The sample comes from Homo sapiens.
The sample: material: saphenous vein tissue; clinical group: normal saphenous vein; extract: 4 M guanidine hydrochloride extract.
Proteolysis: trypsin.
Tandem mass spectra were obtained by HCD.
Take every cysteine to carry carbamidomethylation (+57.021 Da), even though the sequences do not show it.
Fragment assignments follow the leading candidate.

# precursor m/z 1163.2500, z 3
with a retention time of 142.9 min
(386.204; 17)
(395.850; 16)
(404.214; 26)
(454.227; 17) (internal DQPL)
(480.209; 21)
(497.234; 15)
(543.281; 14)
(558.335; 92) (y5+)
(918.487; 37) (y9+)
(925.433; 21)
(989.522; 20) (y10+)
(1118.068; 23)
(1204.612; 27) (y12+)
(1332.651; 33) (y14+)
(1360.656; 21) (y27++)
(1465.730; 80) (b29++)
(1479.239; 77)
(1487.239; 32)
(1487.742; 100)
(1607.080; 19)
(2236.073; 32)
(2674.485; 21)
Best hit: (carb)-LGTDQPLDQATISLQMGTNKGASQAGMTAPGTKR
P(correct): 60%
Neutral mass: 3486.728 Da